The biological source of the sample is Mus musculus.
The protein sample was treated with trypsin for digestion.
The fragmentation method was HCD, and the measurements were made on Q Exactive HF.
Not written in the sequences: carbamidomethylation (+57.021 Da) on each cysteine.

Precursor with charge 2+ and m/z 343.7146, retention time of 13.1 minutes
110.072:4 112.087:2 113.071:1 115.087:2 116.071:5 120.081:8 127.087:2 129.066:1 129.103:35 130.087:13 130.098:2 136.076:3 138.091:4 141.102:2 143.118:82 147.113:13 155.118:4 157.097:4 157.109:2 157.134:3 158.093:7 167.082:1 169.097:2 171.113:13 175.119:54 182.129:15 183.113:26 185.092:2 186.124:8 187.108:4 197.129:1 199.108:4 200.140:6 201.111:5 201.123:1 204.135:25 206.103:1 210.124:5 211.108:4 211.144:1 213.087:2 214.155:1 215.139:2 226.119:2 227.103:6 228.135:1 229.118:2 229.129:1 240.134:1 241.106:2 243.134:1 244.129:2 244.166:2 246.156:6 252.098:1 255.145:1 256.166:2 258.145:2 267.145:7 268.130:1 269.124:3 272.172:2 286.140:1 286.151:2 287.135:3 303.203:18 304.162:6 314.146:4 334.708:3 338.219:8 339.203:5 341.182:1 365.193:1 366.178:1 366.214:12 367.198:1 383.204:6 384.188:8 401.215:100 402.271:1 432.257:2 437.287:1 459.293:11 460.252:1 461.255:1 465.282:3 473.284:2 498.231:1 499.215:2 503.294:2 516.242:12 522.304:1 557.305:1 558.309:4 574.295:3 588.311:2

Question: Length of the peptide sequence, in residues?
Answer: A total of 7 residues.

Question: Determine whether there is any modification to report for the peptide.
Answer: None.

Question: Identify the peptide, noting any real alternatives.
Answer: QVGVVGK (very high, 99%)

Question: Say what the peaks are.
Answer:
147.113,y1
204.135,y2
303.203,y3
402.271,y4
459.293,y5
228.135,b2
129.103,y1-H2O
130.087,y1-NH3
186.124,y2-H2O
187.108,y2-NH3
210.124,b2-H2O
211.108,b2-NH3
267.145,b3-H2O
268.130,b3-NH3
366.214,b4-H2O
367.198,b4-NH3
465.282,b5-H2O
522.304,b6-H2O
200.140,a2
334.708,precursor-H2O++